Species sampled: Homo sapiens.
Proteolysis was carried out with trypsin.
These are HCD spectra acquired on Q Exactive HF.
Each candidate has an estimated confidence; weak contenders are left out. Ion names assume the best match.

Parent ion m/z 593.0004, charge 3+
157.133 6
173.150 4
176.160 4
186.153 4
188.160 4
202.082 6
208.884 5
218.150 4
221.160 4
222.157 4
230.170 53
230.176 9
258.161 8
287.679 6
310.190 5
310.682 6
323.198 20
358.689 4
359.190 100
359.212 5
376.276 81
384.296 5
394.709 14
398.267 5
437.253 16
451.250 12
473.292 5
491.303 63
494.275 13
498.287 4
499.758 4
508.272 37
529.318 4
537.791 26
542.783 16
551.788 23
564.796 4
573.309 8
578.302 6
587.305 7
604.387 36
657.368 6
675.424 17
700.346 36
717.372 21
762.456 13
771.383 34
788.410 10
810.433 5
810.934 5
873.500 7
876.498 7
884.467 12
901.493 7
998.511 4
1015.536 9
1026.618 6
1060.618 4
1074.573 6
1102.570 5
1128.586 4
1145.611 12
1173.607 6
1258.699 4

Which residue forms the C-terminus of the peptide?
K (lysine).

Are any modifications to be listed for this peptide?
Yes. What should be reported: a TMT 6/10/11-plex tag on the N-terminus and a TMT 6/10/11-plex tag on K12.

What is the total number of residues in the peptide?
Residue count: 12.

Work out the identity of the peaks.
376.276 y1, 491.303 y2, 604.387 y3, 675.424 y4, 762.456 y5, 876.498 y6, 1060.618 y8, 359.212 b1, 258.161 b2^2, 717.372 b4, 359.190 b4^2, 788.410 b5, 394.709 b5^2, 901.493 b6, 451.250 b6^2, 1015.536 b7, 508.272 b7^2, 1102.570 b8, 551.788 b8^2, 1173.607 b9, 587.305 b9^2, 473.292 y2-H2O, 498.287 b2-NH3, 700.346 b4-NH3, 771.383 b5-NH3, 884.467 b6-NH3, 998.511 b7-NH3, 499.758 b7-NH3^2, 542.783 b8-H2O^2, 578.302 b9-H2O^2, 873.500 a6, 1074.573 a8, 1145.611 a9, 202.082 int. NS, 230.170 intact tag

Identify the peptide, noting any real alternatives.
[TMT6plex]-ERSDALNSAIDK[TMT6plex] (almost certain, 99%)

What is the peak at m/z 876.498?
m/z 876.498 represents y6, namely the last 6 residues (NSAIDK), charge 1+.

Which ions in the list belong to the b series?
b1, b2, b4, b5, b6, b7, b8 and b9.

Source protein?
Catenin alpha-1 (CTNNA1, P35221), residues 359 to 370.

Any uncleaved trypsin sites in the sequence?
1, after R2.